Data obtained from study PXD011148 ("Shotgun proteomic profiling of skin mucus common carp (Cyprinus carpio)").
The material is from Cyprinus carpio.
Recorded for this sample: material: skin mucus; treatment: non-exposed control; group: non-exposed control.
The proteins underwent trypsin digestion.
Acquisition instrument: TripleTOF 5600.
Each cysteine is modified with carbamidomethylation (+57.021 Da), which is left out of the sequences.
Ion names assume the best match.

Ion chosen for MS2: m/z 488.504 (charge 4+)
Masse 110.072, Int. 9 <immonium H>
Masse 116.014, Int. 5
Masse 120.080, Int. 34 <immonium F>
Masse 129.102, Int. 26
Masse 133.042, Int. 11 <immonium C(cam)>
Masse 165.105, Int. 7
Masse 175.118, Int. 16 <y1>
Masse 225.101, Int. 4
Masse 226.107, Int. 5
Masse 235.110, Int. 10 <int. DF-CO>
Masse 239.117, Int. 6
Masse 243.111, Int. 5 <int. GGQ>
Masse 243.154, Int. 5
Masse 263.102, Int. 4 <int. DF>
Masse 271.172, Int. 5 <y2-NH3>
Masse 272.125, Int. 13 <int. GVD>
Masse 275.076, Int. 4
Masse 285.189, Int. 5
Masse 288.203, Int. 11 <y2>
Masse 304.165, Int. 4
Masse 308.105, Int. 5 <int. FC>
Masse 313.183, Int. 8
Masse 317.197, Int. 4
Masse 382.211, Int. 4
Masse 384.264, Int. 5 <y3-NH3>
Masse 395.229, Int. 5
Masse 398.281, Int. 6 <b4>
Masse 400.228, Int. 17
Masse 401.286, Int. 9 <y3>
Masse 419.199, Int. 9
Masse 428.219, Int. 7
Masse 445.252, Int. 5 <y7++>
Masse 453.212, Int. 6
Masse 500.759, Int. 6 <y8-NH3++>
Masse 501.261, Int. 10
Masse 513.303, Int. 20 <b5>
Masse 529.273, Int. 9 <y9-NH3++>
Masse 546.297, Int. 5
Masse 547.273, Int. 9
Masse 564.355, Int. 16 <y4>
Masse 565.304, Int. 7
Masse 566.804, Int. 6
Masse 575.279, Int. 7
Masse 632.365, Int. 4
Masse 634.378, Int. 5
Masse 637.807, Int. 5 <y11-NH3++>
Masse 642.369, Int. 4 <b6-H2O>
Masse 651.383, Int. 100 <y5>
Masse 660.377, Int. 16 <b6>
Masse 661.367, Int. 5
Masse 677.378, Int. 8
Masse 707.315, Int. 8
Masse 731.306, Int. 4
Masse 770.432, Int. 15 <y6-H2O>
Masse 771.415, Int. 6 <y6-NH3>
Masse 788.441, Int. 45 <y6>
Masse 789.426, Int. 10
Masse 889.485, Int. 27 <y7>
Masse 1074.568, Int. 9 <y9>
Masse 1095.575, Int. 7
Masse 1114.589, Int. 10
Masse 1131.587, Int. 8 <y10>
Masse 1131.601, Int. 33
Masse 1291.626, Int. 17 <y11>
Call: IKGVDFCGGQTHSYIIR 99%
Modifications: only the fixed ones
Molecular formula: C86H135N25O25S
Bond coverage: 12 of 16
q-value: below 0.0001
Neutral mass: 1949.987 Da
Order not fixed by the main ion series: I1-V4, G9-Q10